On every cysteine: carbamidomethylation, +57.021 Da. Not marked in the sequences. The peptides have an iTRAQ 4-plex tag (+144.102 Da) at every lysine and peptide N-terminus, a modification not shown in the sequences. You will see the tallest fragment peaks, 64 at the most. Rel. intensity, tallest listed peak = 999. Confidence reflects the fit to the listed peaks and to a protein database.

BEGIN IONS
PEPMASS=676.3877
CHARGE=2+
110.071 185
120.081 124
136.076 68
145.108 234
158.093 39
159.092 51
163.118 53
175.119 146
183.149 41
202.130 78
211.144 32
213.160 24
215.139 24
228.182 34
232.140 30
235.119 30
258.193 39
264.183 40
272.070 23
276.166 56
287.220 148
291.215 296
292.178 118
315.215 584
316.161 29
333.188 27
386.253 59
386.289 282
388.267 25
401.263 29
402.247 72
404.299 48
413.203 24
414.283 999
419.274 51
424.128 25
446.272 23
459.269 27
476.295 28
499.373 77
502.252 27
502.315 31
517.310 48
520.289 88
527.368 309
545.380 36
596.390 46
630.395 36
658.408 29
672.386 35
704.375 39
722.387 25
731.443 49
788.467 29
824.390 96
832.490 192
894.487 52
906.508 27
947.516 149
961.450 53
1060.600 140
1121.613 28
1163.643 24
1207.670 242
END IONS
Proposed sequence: FIDTTLAITGR (prob. 99%)
Chemical formula: C58[13C]3H102N15[15N]O18
Theoretical neutral mass: 1350.7629 Da
Precursor mass error: -1.5 ppm
Share of listed intensity explained: 26%
Backbone bonds with an ion: 10 of 10
Species: Mus musculus
Observed mass: 1350.761 Da
Fragment matches:
145.108: tag ion
832.490: y8
947.516: y9
175.119: y1
1060.600: y10
120.081: Imm-F
292.178: b1
520.289: b3
731.443: y7
517.310: y5
264.183: a1
158.093: y1-NH3
704.375: b5-H2O
630.395: y6
232.140: y2
316.161: y3-NH3
333.188: y3
906.508: b7
722.387: b5
446.272: y4

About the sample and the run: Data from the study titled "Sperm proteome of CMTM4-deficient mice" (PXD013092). The biological source of the sample is Mus musculus. Experimental condition: material: sperm; itraq mix: Cmtm4 knockout and wild type. Proteolysis was carried out with trypsin. Data acquired on Q Exactive.